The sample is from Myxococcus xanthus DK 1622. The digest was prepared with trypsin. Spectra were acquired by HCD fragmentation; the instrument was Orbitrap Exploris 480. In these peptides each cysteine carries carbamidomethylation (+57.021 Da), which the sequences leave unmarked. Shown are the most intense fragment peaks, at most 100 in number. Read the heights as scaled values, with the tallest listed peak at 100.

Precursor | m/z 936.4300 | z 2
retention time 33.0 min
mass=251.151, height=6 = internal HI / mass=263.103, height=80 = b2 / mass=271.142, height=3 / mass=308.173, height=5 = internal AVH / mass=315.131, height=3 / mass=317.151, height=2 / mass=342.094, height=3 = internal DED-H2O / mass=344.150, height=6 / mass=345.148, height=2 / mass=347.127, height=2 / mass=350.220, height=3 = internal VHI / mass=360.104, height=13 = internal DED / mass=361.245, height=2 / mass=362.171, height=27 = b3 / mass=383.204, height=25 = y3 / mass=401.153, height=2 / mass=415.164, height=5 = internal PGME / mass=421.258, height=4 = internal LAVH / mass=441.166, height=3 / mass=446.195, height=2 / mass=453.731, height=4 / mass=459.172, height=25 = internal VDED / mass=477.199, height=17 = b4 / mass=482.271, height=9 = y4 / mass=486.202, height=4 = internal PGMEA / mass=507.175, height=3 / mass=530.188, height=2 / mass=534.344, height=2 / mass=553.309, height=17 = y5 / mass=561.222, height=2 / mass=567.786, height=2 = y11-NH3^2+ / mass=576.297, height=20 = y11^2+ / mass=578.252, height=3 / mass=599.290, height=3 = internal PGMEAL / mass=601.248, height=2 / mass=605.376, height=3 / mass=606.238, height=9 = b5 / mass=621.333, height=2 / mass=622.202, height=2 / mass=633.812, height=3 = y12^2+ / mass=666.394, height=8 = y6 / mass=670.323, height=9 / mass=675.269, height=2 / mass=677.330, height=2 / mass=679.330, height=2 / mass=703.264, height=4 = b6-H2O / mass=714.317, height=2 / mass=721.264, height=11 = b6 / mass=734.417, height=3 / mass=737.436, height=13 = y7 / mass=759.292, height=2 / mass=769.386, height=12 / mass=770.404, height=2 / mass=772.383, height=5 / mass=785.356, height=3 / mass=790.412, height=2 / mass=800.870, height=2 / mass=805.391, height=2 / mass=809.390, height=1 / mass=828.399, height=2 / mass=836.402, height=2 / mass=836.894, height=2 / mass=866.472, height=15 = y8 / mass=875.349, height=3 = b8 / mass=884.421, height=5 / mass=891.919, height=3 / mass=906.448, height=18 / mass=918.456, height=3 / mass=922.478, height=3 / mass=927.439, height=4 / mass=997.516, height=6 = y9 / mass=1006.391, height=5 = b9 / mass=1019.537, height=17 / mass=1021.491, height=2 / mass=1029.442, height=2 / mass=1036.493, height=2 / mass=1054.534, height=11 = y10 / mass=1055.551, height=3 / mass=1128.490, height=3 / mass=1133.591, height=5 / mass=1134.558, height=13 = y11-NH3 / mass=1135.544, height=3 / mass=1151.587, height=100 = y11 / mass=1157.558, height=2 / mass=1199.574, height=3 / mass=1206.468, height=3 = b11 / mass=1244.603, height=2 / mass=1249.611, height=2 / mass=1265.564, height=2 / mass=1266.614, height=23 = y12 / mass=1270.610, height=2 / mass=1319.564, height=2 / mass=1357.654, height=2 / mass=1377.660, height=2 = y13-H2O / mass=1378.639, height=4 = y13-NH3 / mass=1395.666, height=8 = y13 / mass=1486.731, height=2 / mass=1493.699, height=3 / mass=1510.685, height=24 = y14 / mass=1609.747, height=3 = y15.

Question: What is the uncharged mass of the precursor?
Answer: 1870.845 Da, obtained as 2 × (m/z − 1.00728).

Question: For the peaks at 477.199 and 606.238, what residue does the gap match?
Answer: The spacing comes out at 129.039. That corresponds to glutamate (E), residue mass 129.043.

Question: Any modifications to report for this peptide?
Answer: No, none to report.

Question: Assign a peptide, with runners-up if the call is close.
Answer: DFVDEDPGMEALAVHIN
How sure: 99%

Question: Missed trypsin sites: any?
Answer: Zero missed sites.